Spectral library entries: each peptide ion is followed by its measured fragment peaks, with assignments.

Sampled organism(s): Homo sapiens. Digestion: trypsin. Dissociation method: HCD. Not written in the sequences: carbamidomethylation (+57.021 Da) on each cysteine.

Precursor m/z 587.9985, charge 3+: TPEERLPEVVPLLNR
101.0713 Th / 5
102.0552 Th / 4 (imm. E)
120.0809 Th / 21
129.1023 Th / 100
130.0865 Th / 3
136.0757 Th / 5
147.1126 Th / 7
154.0969 Th / 4
155.0814 Th / 14
159.1128 Th / 4
171.1126 Th / 5 (a2)
172.1075 Th / 6
175.1190 Th / 6 (y1)
182.0922 Th / 3
183.0763 Th / 6
183.1488 Th / 6
185.1648 Th / 31
187.1073 Th / 5
199.1073 Th / 5 (b2)
199.1803 Th / 3
200.1026 Th / 3
201.1237 Th / 6
211.1436 Th / 4
212.1387 Th / 6
213.1596 Th / 18
215.1386 Th / 5
226.1182 Th / 4
227.1024 Th / 3
243.1335 Th / 8
244.1286 Th / 3
297.1191 Th / 4
301.1140 Th / 6
306.6946 Th / 20 (y5^2)
355.1240 Th / 5
372.1498 Th / 4
402.2454 Th / 8 (y3)
426.2157 Th / 8
475.7514 Th / 7
476.7401 Th / 12 (b8^2)
482.1963 Th / 4
483.1838 Th / 7
515.3307 Th / 7 (y4)
526.2740 Th / 6 (b9^2)
551.2672 Th / 5
595.3604 Th / 4 (y5-NH3)
612.3823 Th / 70 (y5)
629.2630 Th / 6
630.2565 Th / 7
650.3333 Th / 5
711.4524 Th / 6 (y6)
717.9311 Th / 3 (y12^2)
721.3726 Th / 15
742.3517 Th / 4
743.3458 Th / 3
782.4462 Th / 8 (y13^2)
807.9130 Th / 4
830.9745 Th / 7 (y14^2)
850.4142 Th / 14
857.3768 Th / 4
950.4932 Th / 7
952.4768 Th / 14 (b8)
963.5009 Th / 20
1051.5426 Th / 13 (b9)
1150.6074 Th / 3 (b10)
Est. probability: 0.99

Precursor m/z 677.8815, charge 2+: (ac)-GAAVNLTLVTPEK
110.0715 Th / 3
120.0807 Th / 11
129.1020 Th / 9 (y1-H2O)
130.0861 Th / 6 (y1-NH3)
133.0608 Th / 3
136.0752 Th / 5
143.0811 Th / 6 (a2)
143.1178 Th / 6 (internal AV-CO)
147.1124 Th / 14 (y1)
171.0760 Th / 71 (b2)
171.1115 Th / 5 (internal AV)
173.1277 Th / 4 (internal VT-CO)
175.1190 Th / 4
185.1646 Th / 3
190.0524 Th / 4
199.1075 Th / 7 (internal TP)
200.1394 Th / 3 (internal NL-CO)
201.1231 Th / 5 (internal VT)
208.1334 Th / 6
214.1181 Th / 22 (a3)
215.1384 Th / 4 (internal LT)
227.1019 Th / 11 (internal PE)
228.1339 Th / 6 (internal NL)
234.1120 Th / 4
242.1130 Th / 100 (b3)
258.1436 Th / 5 (y2-H2O)
260.1965 Th / 3
261.1219 Th / 2
261.1554 Th / 3
270.1440 Th / 3
271.1026 Th / 6
276.1554 Th / 7 (y2)
285.1548 Th / 5 (internal AVN)
311.1711 Th / 6 (internal NLT-H2O)
313.1867 Th / 4 (a4)
328.1496 Th / 3 (internal TPE)
329.1817 Th / 4 (internal NLT)
341.1814 Th / 28 (b4)
355.1972 Th / 3 (y3-H2O)
373.2075 Th / 47 (y3)
389.1798 Th / 4
424.2553 Th / 4
428.2545 Th / 4
430.2296 Th / 3
455.2230 Th / 6 (b5)
456.2429 Th / 4 (y4-H2O)
474.2551 Th / 26 (y4)
536.3214 Th / 5
541.3366 Th / 3
568.3088 Th / 8 (b6)
573.3228 Th / 6 (y5)
598.2743 Th / 4
616.2851 Th / 7
651.3484 Th / 5 (b7-H2O)
659.3260 Th / 3
686.4020 Th / 5 (y6)
787.4531 Th / 15 (y7)
882.4813 Th / 2
900.5430 Th / 6 (y8)
965.4182 Th / 2
966.4276 Th / 4
997.5446 Th / 5
1014.5813 Th / 15 (y9)
1113.6356 Th / 4
Est. probability: 0.99

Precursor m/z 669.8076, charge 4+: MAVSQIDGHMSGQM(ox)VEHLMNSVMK
101.0713 Th / 26 (imm. Q)
104.0532 Th / 70 (imm. M)
105.0660 Th / 11
110.0715 Th / 37 (imm. H)
120.0809 Th / 62
129.1023 Th / 40 (y1-H2O)
130.0686 Th / 40
130.0859 Th / 19 (y1-NH3)
136.0756 Th / 33
143.1178 Th / 27 (internal AV-CO)
147.1127 Th / 36 (y1)
171.1126 Th / 15 (internal AV)
175.0899 Th / 94 (a2)
175.1187 Th / 15
187.1440 Th / 19
195.0881 Th / 9 (internal GH)
203.0847 Th / 100 (b2)
215.1391 Th / 9
216.0978 Th / 38 (internal SQ)
233.1647 Th / 41
261.1593 Th / 15
278.1530 Th / 27 (y2)
302.1538 Th / 13 (b3)
315.1671 Th / 8 (internal VSQ)
355.0689 Th / 13
357.0651 Th / 8
359.0284 Th / 21
361.0258 Th / 25
384.7399 Th / 9
431.0868 Th / 11
480.2458 Th / 12 (y8^2)
515.3317 Th / 15
537.7947 Th / 20
578.2985 Th / 9 (y5)
626.3983 Th / 16
646.3726 Th / 14
671.4181 Th / 10
709.3359 Th / 19 (y6)
720.6615 Th / 10 (y19^3)
736.3359 Th / 8
757.6796 Th / 9
768.4730 Th / 24
771.0256 Th / 9
771.3572 Th / 17
792.3579 Th / 17 (y21^3)
803.8755 Th / 10 (y14^2)
804.3769 Th / 16 (y14^2 M+1)
809.4369 Th / 13
822.4194 Th / 18 (y7)
823.4117 Th / 8
825.3801 Th / 12 (y22^3)
828.3985 Th / 9
849.3956 Th / 8
869.3863 Th / 12 (y15^2)
897.4193 Th / 8
934.4366 Th / 9 (y17-CH4SO^2)
959.4789 Th / 17 (y8)
966.4370 Th / 11 (y17^2)
977.5304 Th / 18
991.9477 Th / 16 (y18-CH4SO^2)
1023.9460 Th / 16 (y18^2)
1074.5765 Th / 10
1080.4922 Th / 8 (y19^2)
1088.5330 Th / 9
Est. probability: 0.90
Other contenders: MAVSQIDGHM(ox)SGQMVEHLMNSVMK (prob. 0.10)

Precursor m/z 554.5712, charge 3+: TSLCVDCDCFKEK
101.0709 Th / 12
102.0551 Th / 12 (imm. E)
110.0716 Th / 47
116.0708 Th / 23
120.0810 Th / 30 (imm. F)
129.1022 Th / 100 (y1-H2O)
130.0863 Th / 37 (y1-NH3)
131.1178 Th / 40
133.0430 Th / 61 (imm. C(cam))
136.0757 Th / 41
141.1021 Th / 19
143.0813 Th / 18
143.1175 Th / 13
147.1126 Th / 52 (y1)
157.1336 Th / 18
159.0757 Th / 12
161.0919 Th / 61 (a2)
169.0970 Th / 14
171.0762 Th / 17 (b2-H2O)
173.1283 Th / 42
175.1192 Th / 25
183.1490 Th / 16
185.1648 Th / 64
187.0711 Th / 16
189.0871 Th / 50 (b2)
201.1235 Th / 18
213.1601 Th / 18
217.0813 Th / 20
232.1113 Th / 74
240.1344 Th / 31
257.0951 Th / 12
258.1438 Th / 27 (y2-H2O)
260.1068 Th / 18
274.1218 Th / 46
276.0631 Th / 11
276.1546 Th / 15 (y2)
284.1234 Th / 14
284.1600 Th / 12 (b3-H2O)
307.1424 Th / 15
369.1765 Th / 26
375.1312 Th / 15 (internal CVD)
404.2479 Th / 13 (y3)
493.7048 Th / 16 (y7^2)
509.2585 Th / 14
521.2725 Th / 13
536.7613 Th / 13
537.2295 Th / 15
551.2175 Th / 17 (y8^2)
600.7559 Th / 17 (y9^2)
650.8174 Th / 13
672.7606 Th / 12
680.7677 Th / 40 (y10^2)
693.3654 Th / 25
711.3464 Th / 24 (y5)
720.4230 Th / 12
820.4150 Th / 18
826.3711 Th / 15 (y6)
895.4243 Th / 55
986.4116 Th / 24 (y7)
987.4014 Th / 12
1017.5031 Th / 14
1101.4338 Th / 55 (y8)
1103.4188 Th / 13
1200.4978 Th / 26 (y9)
Est. probability: 0.99

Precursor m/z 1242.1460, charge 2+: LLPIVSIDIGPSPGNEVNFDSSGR
120.0808 Th / 7 (imm. F)
126.0549 Th / 13
129.1020 Th / 10
138.0549 Th / 41
168.0650 Th / 13
175.1186 Th / 10 (y1)
183.1491 Th / 62 (internal LP-CO)
186.0752 Th / 10
199.1803 Th / 13 (a2)
201.1225 Th / 9 (internal SI)
204.0863 Th / 24
211.1440 Th / 86 (internal LP)
227.1742 Th / 16 (b2)
282.1806 Th / 9
282.2170 Th / 10
296.1960 Th / 10
310.2119 Th / 85 (internal PIV)
319.1724 Th / 9 (y3)
324.2276 Th / 29 (b3)
366.1405 Th / 8
379.2334 Th / 27
393.2513 Th / 14
397.2467 Th / 23 (internal PIVS)
406.2033 Th / 45 (y4)
409.3192 Th / 9 (a4)
415.2184 Th / 14 (internal VSID)
423.2970 Th / 33 (internal LPIV)
429.2356 Th / 9 (internal SIDI)
437.3118 Th / 15 (b4)
468.2437 Th / 8
492.3176 Th / 28
506.3360 Th / 8
508.3878 Th / 7 (a5)
510.3384 Th / 13
521.2317 Th / 19 (y5)
524.3082 Th / 14
529.2735 Th / 12
536.3794 Th / 24 (b5)
605.4002 Th / 18 (b6-H2O)
607.3395 Th / 13
623.4165 Th / 19 (b6)
625.3544 Th / 75 (internal PIVSID)
637.3926 Th / 7
643.3120 Th / 9
668.2946 Th / 12 (y6)
718.4816 Th / 10 (b7-H2O)
720.4272 Th / 7
732.3427 Th / 9
738.4401 Th / 20
782.3412 Th / 28 (y7)
795.4599 Th / 8
851.5198 Th / 27 (b8)
881.4059 Th / 12 (y8)
921.5260 Th / 9
1010.4391 Th / 10 (y9)
1278.5664 Th / 43 (y12)
1365.5797 Th / 7
1462.6534 Th / 69 (y14)
1502.6405 Th / 8 (y15-NH3)
1519.6757 Th / 100 (y15)
1632.7710 Th / 22 (y16)
1747.7866 Th / 22 (y17)
1947.8815 Th / 9 (y19)
1948.8542 Th / 8
Est. probability: 0.99